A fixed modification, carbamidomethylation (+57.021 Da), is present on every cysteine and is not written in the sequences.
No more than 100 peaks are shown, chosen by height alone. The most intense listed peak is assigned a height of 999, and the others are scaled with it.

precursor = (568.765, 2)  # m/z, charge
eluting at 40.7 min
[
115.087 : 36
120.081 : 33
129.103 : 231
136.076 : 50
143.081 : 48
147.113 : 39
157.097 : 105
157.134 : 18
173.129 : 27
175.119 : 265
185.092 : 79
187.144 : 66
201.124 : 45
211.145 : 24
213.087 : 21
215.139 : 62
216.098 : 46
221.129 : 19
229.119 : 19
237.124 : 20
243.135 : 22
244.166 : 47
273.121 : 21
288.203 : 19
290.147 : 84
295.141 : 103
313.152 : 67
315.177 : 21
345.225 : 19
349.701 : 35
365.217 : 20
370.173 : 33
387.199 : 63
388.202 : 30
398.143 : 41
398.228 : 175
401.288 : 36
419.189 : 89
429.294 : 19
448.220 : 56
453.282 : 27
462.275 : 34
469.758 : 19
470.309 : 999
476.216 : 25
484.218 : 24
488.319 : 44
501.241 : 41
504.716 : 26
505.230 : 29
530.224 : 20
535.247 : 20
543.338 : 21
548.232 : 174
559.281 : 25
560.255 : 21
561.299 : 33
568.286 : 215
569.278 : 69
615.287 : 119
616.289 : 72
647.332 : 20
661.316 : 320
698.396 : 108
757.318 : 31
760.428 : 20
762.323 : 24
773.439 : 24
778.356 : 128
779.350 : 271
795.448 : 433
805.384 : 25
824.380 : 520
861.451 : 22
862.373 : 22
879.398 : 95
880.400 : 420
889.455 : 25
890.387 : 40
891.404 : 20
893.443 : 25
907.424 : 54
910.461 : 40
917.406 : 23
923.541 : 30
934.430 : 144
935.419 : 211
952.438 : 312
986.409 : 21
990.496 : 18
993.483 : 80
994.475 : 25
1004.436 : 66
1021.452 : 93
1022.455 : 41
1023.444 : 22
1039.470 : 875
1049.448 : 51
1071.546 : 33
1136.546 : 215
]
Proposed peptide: PSQYLEEDR
Probability: 99%
Modifications: none
Calculated mass: 1135.5146 Da
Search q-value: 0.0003
Protein: Uncharacterized protein (g.10431, A0A1B6GAE3)
Location: 96-104
Neutral mass: 1135.515 Da
Ions assigned:
y1 +R	175.119
y2 +D	290.147
y3 +E	419.189
y4 +E	548.232
y5 +L	661.316
y6 +Y	824.380
y7 +Q	952.438
y8 +S	1039.470
b2 +PS	185.092
b3 +Q	313.152
b4 +Y	476.216
y2-NH3	273.121
y4-H2O	530.224
y7-H2O	934.430
y7-NH3	935.419
y8-H2O	1021.452
b3-H2O	295.141
a2	157.097
a4	448.220
p-NH3++	560.255
internal LE-CO	215.139
internal SQ	216.098
internal LE	243.135
Imm-Y	136.076
y8-H2O 13C	1022.455

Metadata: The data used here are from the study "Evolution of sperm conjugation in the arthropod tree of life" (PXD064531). Peptides were generated by digestion with trypsin. Recorded on Orbitrap Fusion Lumos.